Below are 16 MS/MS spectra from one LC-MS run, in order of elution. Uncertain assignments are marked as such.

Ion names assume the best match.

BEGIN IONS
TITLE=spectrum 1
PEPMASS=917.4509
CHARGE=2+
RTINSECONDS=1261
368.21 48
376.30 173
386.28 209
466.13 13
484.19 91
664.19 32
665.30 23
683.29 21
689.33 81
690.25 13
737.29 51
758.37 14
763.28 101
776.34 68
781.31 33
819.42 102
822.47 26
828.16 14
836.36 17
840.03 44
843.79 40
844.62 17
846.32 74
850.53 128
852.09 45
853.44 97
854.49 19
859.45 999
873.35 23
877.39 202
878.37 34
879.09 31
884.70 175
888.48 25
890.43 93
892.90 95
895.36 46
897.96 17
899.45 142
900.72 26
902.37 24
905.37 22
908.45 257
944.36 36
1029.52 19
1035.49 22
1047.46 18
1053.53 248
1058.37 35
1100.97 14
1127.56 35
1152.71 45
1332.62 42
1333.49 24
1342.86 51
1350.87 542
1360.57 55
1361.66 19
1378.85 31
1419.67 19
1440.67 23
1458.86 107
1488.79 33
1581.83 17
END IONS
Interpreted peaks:
1350.87 y10
908.45 p-H2O++
1053.53 y7
386.28 b2-H3PO4
376.30 y1
1458.86 b11
763.28 b5-H2O
890.43 y6
484.19 b2
689.33 y4
846.32 b6-H3PO4
776.34 y5
1360.57 b11-H3PO4
1152.71 y8
1332.62 y10-H2O
944.36 b6
1058.37 b7
1127.56 b8-H2O
781.31 b5
664.19 b4-H2O
1333.49 y10-H2O isotope
1440.67 b11-H2O
873.35 y6-NH3
1035.49 y7-H2O
683.29 b5-H3PO4
1361.66 b11-H3PO4 isotope
1419.67 y11-H3PO4
1047.46 b8-H3PO4
690.25 y4 isotope
Peptide: [+229.1629]-SS[+79.9663]PTVYNSPTDK[+229.1629]
P(correct): 0.90
Runners-up: [+229.1629]-S[+79.9663]SPTVYNSPTDK[+229.1629] (confidence 0.10)
Intensity explained: 48%
Observed mass: 1832.887 Da
Residues the ladder does not order: S1-S2, P3-T4, P9-D11

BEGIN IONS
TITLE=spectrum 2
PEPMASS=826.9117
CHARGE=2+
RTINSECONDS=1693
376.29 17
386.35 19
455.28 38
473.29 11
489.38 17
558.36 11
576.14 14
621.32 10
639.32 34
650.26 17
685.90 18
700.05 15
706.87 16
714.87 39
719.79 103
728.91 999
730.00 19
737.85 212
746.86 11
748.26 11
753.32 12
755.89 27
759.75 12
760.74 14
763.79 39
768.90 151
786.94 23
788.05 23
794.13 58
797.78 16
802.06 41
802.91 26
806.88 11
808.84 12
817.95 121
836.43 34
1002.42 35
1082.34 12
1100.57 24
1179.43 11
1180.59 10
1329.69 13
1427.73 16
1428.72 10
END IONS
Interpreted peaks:
817.95 p-H2O++
455.28 b2-H3PO4
639.32 b8++
836.43 y5
1100.57 y7
376.29 y1
489.38 y2
Peptide: [+229.1629]-RS[+79.9663]PS[+79.9663]PYSLK[+229.1629]
P(correct): 0.95
Intensity explained: 12%
Observed mass: 1651.809 Da
Residues the ladder does not order: R1-S2, P3-S4, P5-S7

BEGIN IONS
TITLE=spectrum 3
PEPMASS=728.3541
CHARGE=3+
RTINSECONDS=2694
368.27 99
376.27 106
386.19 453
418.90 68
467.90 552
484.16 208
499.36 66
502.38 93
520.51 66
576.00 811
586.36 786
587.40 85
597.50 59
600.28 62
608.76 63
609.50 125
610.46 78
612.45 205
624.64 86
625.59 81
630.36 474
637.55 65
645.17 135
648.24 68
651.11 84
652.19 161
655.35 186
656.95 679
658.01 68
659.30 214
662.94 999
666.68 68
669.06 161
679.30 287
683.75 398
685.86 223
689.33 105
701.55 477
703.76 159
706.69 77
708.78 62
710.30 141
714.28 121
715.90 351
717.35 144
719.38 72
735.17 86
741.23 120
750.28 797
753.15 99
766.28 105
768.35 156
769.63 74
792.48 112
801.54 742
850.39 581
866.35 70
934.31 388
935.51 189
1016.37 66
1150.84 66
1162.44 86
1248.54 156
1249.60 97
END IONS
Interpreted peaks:
750.28 b12-H3PO4++
586.36 y3
801.54 y13-H3PO4++ or y12++
850.39 y13++
386.19 b2-H3PO4
934.31 y14++
715.90 b11++
659.30 b10++
484.16 b2
655.35 y4-H3PO4
652.19 b4
669.06 y10-H3PO4++
768.35 y5-H3PO4
376.27 y1
766.28 y11++
753.15 y12-H3PO4++ or y4
502.38 y6++ or y12-H3PO4+++
1162.44 b9-H2O
587.40 y3 isotope
706.69 b11-H2O++
866.35 y5
666.68 b11-H3PO4++
708.78 y10-H2O++
Peptide: [+229.1629]-SS[+79.9663]PAPSENTHIS[+79.9663]PLK[+229.1629]
P(correct): 0.90
Runners-up: [+229.1629]-S[+79.9663]SPAPSENTHIS[+79.9663]PLK[+229.1629] (confidence 0.10)
Intensity explained: 43%
Observed mass: 2182.040 Da
Residues the ladder does not order: P3-A4, P5-H10, P13-L14

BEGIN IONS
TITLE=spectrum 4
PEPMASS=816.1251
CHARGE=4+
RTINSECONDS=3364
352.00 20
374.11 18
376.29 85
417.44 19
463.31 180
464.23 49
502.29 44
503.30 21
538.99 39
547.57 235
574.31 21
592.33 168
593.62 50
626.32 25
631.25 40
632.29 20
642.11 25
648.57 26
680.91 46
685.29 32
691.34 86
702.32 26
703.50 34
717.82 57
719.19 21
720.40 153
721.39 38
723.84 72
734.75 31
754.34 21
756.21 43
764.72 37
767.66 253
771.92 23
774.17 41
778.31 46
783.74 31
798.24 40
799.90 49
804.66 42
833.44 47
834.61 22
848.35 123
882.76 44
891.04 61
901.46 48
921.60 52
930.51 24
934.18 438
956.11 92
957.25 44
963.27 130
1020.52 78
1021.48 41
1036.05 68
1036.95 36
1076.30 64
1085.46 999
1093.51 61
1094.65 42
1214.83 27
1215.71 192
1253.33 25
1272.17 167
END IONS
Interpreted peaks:
547.57 y7++
463.31 y2
592.33 y3
720.40 y4
956.11 b14++
376.29 y1
1020.52 b15++
1036.05 b16-H3PO4++
1093.51 y7
464.23 y2 isotope
1094.65 y7 isotope
721.39 y4 isotope
626.32 b9++
930.51 b6-H2O
574.31 y3-H2O
Peptide: [+229.1629]-LPQQDHTTTTDS[+79.9663]EM[+15.9949]EEPYLQESK[+229.1629]
P(correct): 0.45
Runners-up: [+229.1629]-LPQQDHTTTT[+79.9663]DSEM[+15.9949]EEPYLQESK[+229.1629] (confidence 0.25); [+229.1629]-LPQQDHTTT[+79.9663]TDSEM[+15.9949]EEPYLQESK[+229.1629] (confidence 0.10); [+229.1629]-LPQQDHTT[+79.9663]TTDSEM[+15.9949]EEPYLQESK[+229.1629] (confidence 0.10)
Observed mass: 3260.471 Da

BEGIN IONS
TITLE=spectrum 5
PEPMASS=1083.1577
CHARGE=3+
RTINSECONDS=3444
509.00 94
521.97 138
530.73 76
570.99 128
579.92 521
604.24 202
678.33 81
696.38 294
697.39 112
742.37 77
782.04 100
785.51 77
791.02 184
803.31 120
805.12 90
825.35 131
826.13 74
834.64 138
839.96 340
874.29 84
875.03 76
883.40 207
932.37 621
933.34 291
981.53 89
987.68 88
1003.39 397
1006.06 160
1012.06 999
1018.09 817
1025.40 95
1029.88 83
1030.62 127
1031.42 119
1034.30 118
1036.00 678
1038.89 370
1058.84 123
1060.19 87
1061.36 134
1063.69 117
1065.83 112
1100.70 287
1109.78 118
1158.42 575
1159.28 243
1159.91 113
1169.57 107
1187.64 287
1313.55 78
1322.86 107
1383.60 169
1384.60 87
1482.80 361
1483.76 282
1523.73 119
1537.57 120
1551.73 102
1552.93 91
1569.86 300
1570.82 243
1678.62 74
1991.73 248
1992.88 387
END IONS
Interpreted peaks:
932.37 b7
1158.42 y9 or y20++
579.92 y9++
1482.80 b13
839.96 y13++
1569.86 b14
696.38 y5
933.34 b7 isotope
1100.70 b9
1187.64 b10
1570.82 b14 isotope
883.40 y14++
604.24 b4
791.02 y13-H3PO4++
1383.60 b12
1061.36 y8
1537.57 b26++
803.31 b6
1109.78 y20-H3PO4++ or y19++
697.39 y5 isotope
1322.86 y23++
1169.57 b10-H2O
1551.73 b14-H2O
1552.93 b14-H2O isotope
1384.60 b12 isotope
678.33 y5-H2O or y11-H3PO4++
1313.55 y23-H2O++
530.73 y9-H3PO4++
1678.62 y13
Peptide: [+229.1629]-TSADAQEPASPVVSPQQS[+79.9663]PPTS[+79.9663]PHTWR
P(correct): 0.80
Runners-up: [+229.1629]-TSADAQEPASPVVSPQQS[+79.9663]PPT[+79.9663]SPHTWR (confidence 0.05); [+229.1629]-TSADAQEPASPVVSPQQSPPT[+79.9663]S[+79.9663]PHTWR (confidence 0.05)
Observed mass: 3246.451 Da

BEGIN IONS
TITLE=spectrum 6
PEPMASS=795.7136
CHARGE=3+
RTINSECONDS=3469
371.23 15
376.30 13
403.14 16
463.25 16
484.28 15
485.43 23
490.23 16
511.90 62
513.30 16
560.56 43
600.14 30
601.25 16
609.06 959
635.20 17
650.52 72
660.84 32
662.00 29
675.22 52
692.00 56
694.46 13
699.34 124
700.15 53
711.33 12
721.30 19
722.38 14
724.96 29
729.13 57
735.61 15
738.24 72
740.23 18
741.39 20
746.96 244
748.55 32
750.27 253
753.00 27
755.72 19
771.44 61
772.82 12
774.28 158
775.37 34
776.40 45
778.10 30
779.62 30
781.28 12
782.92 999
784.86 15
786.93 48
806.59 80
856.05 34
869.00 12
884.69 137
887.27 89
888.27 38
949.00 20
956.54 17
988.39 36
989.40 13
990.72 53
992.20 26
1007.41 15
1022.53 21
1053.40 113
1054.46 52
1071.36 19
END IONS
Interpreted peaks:
609.06 y9++
750.27 y11++
774.28 b8
884.69 y14++
699.34 y10++
887.27 b9
806.59 y12++
650.52 y10-H3PO4++
675.22 b7
888.27 b9 isotope
988.39 b10
775.37 b8 isotope
856.05 y13++
992.20 y16++
1022.53 y7
741.39 y4
989.40 b10 isotope
Peptide: [+42.0106]-SSDASQGVITT[+79.9663]PPPPSMPHK[+229.1629]
P(correct): 0.99
Intensity explained: 45%
Observed mass: 2384.119 Da
Residues the ladder does not order: S1-A4, S5-Q6, P14-S16, M17-K20

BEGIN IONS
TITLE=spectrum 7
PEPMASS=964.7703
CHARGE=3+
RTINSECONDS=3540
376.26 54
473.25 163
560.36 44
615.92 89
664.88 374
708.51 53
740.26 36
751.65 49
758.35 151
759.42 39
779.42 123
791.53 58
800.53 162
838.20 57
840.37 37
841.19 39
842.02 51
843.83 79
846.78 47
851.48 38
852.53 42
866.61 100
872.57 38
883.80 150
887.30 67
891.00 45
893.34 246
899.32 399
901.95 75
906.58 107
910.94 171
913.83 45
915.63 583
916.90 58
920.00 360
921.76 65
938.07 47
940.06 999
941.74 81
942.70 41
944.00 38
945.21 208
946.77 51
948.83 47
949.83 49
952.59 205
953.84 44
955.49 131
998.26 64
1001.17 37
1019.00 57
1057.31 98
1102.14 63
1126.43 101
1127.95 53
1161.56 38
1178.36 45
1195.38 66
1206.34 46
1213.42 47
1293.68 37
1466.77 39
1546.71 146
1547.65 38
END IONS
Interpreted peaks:
664.88 y9++
945.21 b7-H2O
473.25 y2
800.53 y12++
758.35 y5
883.80 y13++
1546.71 b12-H2O
779.42 b5
1126.43 b8
1057.31 y16++
615.92 y9-H3PO4++
1195.38 b9-H3PO4
1019.00 b16-H3PO4++
376.26 y1
708.51 y10++
846.78 b14-H3PO4++
1213.42 y8-H2O
560.36 y3
759.42 y5 isotope
1547.65 b12-H2O isotope
1161.56 b19-H3PO4++
Peptide: [+229.1629]-YTPTSPSYS[+79.9663]PSSPEYT[+79.9663]PTSPK[+229.1629]
P(correct): 0.55
Runners-up: [+229.1629]-YTPTSPSYSPSS[+79.9663]PEYT[+79.9663]PTSPK[+229.1629] (confidence 0.10); [+229.1629]-YTPTSPSYSPS[+79.9663]SPEYT[+79.9663]PTSPK[+229.1629] (confidence 0.10); [+229.1629]-YTPTSPS[+79.9663]YSPSSPEYT[+79.9663]PTSPK[+229.1629] (confidence 0.05); something unlisted (confidence 0.20)
Observed mass: 2891.289 Da

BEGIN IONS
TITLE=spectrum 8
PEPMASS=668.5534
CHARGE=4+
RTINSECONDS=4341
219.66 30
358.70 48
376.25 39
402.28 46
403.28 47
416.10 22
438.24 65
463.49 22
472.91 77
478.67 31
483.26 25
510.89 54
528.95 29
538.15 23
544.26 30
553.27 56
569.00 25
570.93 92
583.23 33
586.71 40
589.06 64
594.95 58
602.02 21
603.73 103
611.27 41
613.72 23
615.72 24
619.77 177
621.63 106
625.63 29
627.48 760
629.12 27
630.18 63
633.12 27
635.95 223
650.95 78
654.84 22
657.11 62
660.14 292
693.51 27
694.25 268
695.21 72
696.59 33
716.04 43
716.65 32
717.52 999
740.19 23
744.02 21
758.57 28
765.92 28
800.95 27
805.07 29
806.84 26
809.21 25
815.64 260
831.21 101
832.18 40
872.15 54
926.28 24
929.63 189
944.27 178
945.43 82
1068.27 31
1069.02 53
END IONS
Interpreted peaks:
717.52 b11++
627.48 y17-H3PO4+++
660.14 y17+++ or b10++
694.25 b4
815.64 b13++
929.63 b15++
944.27 y8-H3PO4
619.77 y10++
621.63 y16+++
603.73 b9++
831.21 y7-H3PO4
570.93 y10-H3PO4++
945.43 y8-H3PO4 isotope
695.21 b4 isotope
438.24 y4-H3PO4
553.27 y5-H3PO4
832.18 y7-H3PO4 isotope
765.92 b12++
633.12 y5-H2O
809.21 b5
Peptide: [+229.1629]-DSFDDRGPSLNPVLDYDHGS[+79.9663]R
P(correct): 0.99
Intensity explained: 68%
Observed mass: 2670.184 Da
Residues the ladder does not order: D1-D4, R6-S9, L10-N11, L14-D15, Y16-R21

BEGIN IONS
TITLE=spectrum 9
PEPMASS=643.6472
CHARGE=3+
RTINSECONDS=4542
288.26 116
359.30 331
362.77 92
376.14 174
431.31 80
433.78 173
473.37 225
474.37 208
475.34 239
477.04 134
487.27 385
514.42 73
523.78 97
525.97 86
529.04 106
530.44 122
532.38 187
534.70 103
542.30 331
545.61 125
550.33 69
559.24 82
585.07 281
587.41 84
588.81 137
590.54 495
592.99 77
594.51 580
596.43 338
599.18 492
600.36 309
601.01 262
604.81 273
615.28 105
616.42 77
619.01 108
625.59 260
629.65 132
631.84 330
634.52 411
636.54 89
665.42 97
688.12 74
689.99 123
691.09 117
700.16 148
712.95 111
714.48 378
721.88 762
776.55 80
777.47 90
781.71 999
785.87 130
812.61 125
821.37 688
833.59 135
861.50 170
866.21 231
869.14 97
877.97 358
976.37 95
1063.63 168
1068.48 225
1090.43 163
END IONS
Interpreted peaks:
721.88 b10++
821.37 b12++
599.18 b8-H2O++
487.27 y4
714.48 y6
877.97 b13++
542.30 b3-H3PO4
359.30 y3
600.36 y5
1068.48 b7
532.38 y9++
861.50 y7
1063.63 y9
785.87 b11++
812.61 b12-H2O++
288.26 y2
712.95 b10-H2O++
534.70 b7++
869.14 b13-H2O++
665.42 b9++
525.97 b7-H2O++
559.24 b8-H3PO4++
Peptide: [+229.1629]-QTT[+79.9663]PESDFNLQALR
P(correct): 0.70
Runners-up: [+229.1629]-QT[+79.9663]TPESDFNLQALR (confidence 0.30)
Observed mass: 1927.920 Da

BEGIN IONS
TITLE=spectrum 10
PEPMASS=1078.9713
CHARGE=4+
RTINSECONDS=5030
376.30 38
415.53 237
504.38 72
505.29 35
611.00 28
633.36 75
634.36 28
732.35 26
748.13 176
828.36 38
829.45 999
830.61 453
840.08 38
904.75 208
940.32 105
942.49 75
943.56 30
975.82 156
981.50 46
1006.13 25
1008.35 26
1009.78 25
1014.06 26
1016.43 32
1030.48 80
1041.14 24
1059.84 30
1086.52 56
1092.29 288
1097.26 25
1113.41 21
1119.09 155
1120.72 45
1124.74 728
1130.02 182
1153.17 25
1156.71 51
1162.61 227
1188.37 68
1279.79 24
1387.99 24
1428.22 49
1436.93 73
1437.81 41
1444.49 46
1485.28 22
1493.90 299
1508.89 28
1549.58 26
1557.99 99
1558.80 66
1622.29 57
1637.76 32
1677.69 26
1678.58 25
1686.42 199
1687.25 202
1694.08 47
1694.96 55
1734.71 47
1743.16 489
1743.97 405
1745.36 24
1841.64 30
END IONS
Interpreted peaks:
829.45 y5
1743.16 b28++
830.61 y5 isotope
415.53 y5++
904.75 b14++
1686.42 b27++
748.13 b11++
975.82 b16++
940.32 b15++
1557.99 b25++
942.49 y6
633.36 y3
504.38 y2
1694.08 b28-H3PO4++
840.08 b13++
376.30 y1
943.56 y6 isotope
1508.89 b25-H3PO4++
611.00 b9++
634.36 y3 isotope
1008.35 b7
732.35 y4
1009.78 b17-H3PO4++
1387.99 b23-H3PO4++
1279.79 b21-H3PO4++
Peptide: [+229.1629]-NGFPHPEPDC[+57.0215]NPSEAAS[+79.9663]EES[+79.9663]NSEIEQEIPVEQK[+229.1629]
P(correct): 0.40
Runners-up: [+229.1629]-NGFPHPEPDC[+57.0215]NPSEAAS[+79.9663]EESNS[+79.9663]EIEQEIPVEQK[+229.1629] (confidence 0.25); [+229.1629]-NGFPHPEPDC[+57.0215]NPSEAASEES[+79.9663]NS[+79.9663]EIEQEIPVEQK[+229.1629] (confidence 0.25)
Observed mass: 4311.856 Da

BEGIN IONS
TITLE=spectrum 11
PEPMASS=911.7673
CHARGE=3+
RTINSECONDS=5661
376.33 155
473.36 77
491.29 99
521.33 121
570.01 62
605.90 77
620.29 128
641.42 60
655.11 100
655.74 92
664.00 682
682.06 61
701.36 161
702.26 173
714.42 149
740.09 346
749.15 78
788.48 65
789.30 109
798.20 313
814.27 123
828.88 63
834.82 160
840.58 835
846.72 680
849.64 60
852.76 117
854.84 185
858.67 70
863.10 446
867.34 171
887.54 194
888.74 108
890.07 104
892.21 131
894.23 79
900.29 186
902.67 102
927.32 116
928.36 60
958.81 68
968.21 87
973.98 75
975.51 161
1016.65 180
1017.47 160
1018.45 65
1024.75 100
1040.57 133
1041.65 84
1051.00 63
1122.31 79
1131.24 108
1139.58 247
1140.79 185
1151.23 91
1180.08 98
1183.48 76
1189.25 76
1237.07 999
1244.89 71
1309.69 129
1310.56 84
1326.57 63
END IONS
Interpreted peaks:
664.00 y9++
798.20 y11++ or b6
1139.58 b9
854.84 y13-H3PO4++
701.36 b5
975.51 y6
376.33 y1
714.42 y10++
1040.57 b8
620.29 y3
927.32 b7
491.29 y2
968.21 y14++ or y15-H3PO4++
1041.65 b8 isotope
473.36 y2-H2O
1326.57 y9
Peptide: [+229.1629]-LGSLTPEIVS[+79.9663]TPSS[+79.9663]PEEEDK[+229.1629]
P(correct): 0.55
Runners-up: [+229.1629]-LGSLTPEIVST[+79.9663]PSS[+79.9663]PEEEDK[+229.1629] (confidence 0.30); [+229.1629]-LGSLTPEIVS[+79.9663]TPS[+79.9663]SPEEEDK[+229.1629] (confidence 0.05)
Observed mass: 2732.280 Da

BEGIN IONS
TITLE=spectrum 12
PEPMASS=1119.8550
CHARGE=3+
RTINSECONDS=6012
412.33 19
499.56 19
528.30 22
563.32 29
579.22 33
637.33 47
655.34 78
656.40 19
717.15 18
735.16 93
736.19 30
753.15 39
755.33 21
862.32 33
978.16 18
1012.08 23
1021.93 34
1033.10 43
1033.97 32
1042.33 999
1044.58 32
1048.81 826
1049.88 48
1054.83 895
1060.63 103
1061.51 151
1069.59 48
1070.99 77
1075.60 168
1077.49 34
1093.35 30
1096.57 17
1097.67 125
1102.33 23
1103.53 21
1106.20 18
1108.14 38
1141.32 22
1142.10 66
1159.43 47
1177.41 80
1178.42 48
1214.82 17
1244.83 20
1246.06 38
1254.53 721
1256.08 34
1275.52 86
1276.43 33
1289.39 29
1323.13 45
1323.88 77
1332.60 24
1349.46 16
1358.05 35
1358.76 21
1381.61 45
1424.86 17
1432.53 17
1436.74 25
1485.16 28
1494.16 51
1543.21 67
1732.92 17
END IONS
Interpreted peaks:
1042.33 y18++
1254.53 y22++
1061.51 b17++
735.16 b11++
1275.52 b9
1177.41 b9-H3PO4
1070.99 b18-H3PO4++
1543.21 b26-H3PO4++
1178.42 b9-H3PO4 isotope
1033.10 y18-H2O++
1276.43 b9 isotope
579.22 b3-H2O
563.32 y4
412.33 b2-H3PO4
1732.92 y15
Peptide: [+229.1629]-S[+79.9663]LSSS[+79.9663]PQAQPPRPAELSDEEVAELFQR
P(correct): 0.45
Runners-up: [+229.1629]-SLS[+79.9663]SS[+79.9663]PQAQPPRPAELSDEEVAELFQR (confidence 0.25); [+229.1629]-S[+79.9663]LSS[+79.9663]SPQAQPPRPAELSDEEVAELFQR (confidence 0.10); [+229.1629]-S[+79.9663]LS[+79.9663]SSPQAQPPRPAELSDEEVAELFQR (confidence 0.10); something unlisted (confidence 0.10)
Observed mass: 3356.543 Da

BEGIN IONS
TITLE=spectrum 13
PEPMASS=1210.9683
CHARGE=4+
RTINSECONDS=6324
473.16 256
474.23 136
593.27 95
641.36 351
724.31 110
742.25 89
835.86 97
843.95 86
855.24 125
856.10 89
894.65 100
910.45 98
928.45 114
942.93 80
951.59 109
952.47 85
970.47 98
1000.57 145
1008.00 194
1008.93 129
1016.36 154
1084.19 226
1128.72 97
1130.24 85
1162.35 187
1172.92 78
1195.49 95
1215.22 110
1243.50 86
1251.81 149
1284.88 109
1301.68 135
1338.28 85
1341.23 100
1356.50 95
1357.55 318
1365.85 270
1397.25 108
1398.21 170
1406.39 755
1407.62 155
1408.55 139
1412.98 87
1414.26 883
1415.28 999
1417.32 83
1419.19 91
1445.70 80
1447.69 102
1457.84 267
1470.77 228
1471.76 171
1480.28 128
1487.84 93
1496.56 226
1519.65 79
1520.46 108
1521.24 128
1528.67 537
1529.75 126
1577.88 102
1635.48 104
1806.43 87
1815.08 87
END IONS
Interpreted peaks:
1414.26 y22++
1365.85 y21++
473.16 y4
1470.77 y23++
1398.21 b24-H2O++
1251.81 y19++ or y20-H3PO4++
855.24 b5
724.31 b4
1635.48 y26++
1577.88 y25++
593.27 b3
856.10 b5 isotope
Peptide: [+229.1629]-FSEMMNNMGGDEDVDLPEVDGADDDS[+79.9663]QDS[+79.9663]DDEK[+229.1629]M[+15.9949]PDLE
P(correct): 0.50
Runners-up: [+229.1629]-FSEMMNNM[+15.9949]GGDEDVDLPEVDGADDDS[+79.9663]QDS[+79.9663]DDEK[+229.1629]MPDLE (confidence 0.35); something unlisted (confidence 0.15)
Observed mass: 4839.844 Da

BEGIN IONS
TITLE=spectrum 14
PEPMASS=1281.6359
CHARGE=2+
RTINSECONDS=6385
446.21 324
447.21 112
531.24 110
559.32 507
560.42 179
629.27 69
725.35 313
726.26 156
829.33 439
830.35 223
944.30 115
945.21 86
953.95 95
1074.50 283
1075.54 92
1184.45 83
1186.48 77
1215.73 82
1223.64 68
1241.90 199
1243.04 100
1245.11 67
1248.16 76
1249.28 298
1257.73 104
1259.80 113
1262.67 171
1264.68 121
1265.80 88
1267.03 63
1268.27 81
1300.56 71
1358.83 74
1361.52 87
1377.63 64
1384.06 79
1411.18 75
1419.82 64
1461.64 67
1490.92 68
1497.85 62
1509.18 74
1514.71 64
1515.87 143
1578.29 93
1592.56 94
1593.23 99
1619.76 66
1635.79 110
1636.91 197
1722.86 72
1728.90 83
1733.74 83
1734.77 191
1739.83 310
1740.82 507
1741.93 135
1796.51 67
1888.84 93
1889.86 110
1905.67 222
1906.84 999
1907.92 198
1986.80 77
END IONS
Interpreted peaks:
1906.84 y17
559.32 b3
829.33 y8
446.21 b2
725.35 b5-H3PO4
1739.83 y16
1074.50 y20-H3PO4++
830.35 y8 isotope
1907.92 y17 isotope
560.42 b3 isotope
726.26 b5-H3PO4 isotope
944.30 y9
447.21 b2 isotope
1635.79 b13-H3PO4
531.24 a3
953.95 y17++ or y18-H3PO4++
1888.84 y17-H2O
945.21 y9 isotope
1733.74 b13
1186.48 y11
1722.86 y16-NH3
629.27 y6
1461.64 a11
1514.71 y14
1497.85 y14-NH3
Peptide: [+229.1629]-SEIPS[+79.9663]PQSQLLEDAEANLVGR
P(correct): 0.99
Intensity explained: 53%
Observed mass: 2561.257 Da
Residues the ladder does not order: S1-E2, P6-Q7, S8-L10, L11-E12, A14-E15, A16-R21

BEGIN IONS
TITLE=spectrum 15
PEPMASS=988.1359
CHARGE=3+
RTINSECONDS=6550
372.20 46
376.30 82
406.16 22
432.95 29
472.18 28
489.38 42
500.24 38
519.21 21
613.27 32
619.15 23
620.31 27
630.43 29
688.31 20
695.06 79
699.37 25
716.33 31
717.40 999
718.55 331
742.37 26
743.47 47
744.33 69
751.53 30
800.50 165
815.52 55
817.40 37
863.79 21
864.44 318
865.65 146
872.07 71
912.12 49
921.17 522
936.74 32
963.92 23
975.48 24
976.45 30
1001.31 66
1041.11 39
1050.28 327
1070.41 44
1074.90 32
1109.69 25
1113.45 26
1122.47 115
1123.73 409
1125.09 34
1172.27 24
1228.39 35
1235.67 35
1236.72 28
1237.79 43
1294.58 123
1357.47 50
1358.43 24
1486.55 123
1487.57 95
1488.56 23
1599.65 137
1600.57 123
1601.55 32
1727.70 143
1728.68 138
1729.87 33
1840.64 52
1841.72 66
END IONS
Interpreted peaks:
717.40 y4
921.17 b13++
1123.73 b16++
718.55 y4 isotope
1050.28 b15++
864.44 y5
800.50 b11++
1727.70 b12
1728.68 b12 isotope
1599.65 b11
1486.55 b10
1600.57 b11 isotope
1122.47 y7
1487.57 b10 isotope
376.30 y1
872.07 b13-H3PO4++
1841.72 b13 isotope
815.52 b12-H3PO4++
1840.64 b13
1357.47 b9
489.38 y2
817.40 b5
1235.67 y8
1228.39 b8
751.53 b11-H3PO4++
472.18 b2
1236.72 y8 isotope
620.31 y3
1113.45 b7
699.37 y4-H2O
1358.43 b9 isotope
975.48 y6-H2O
688.31 b4
Peptide: [+229.1629]-ELSEES[+79.9663]EDEELQLEEFPMLK[+229.1629]
P(correct): 0.95
Intensity explained: 78%
Observed mass: 2961.386 Da
Residues the ladder does not order: E1-L2, S3-E4, S6-E7

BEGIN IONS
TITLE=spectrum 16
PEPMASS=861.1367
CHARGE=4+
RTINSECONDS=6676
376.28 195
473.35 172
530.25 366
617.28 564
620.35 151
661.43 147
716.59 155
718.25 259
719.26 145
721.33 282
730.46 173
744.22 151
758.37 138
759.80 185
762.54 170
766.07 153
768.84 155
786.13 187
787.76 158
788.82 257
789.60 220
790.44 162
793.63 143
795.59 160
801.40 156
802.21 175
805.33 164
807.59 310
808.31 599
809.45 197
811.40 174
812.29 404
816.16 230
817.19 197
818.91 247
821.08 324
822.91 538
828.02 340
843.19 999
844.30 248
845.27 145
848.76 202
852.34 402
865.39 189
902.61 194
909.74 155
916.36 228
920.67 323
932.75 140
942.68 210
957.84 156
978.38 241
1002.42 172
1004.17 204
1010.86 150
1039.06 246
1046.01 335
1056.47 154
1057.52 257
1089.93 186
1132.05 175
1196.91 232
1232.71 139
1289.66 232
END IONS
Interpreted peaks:
617.28 y5
812.29 y15++
852.34 b12++
530.25 y4
721.33 b4
718.25 y6
1039.06 b15++
978.38 y8
1196.91 b19++
865.39 y7
1056.47 y19++
620.35 b3
719.26 y6 isotope
1232.71 b20++
Peptide: [+229.1629]-VYQTS[+79.9663]PTDEDEEDEESSAAALFTSELLR
P(correct): 0.35
Runners-up: [+229.1629]-VYQTSPT[+79.9663]DEDEEDEESSAAALFTSELLR (confidence 0.30); [+229.1629]-VYQTSPTDEDEEDEES[+79.9663]SAAALFTSELLR (confidence 0.10); [+229.1629]-VYQTSPTDEDEEDEESS[+79.9663]AAALFTSELLR (confidence 0.10); something unlisted (confidence 0.15)
Observed mass: 3440.518 Da

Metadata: The sample was prepared from Homo sapiens. Conditions of this sample: strain: HEK293T; material: cells; extract: phosphopeptide enrichment (Fe-NTA); fraction: 4. Enzyme: trypsin. Instrument and fragmentation method: Orbitrap Fusion Lumos, CID. Fragment tolerance: 0.5 m/z.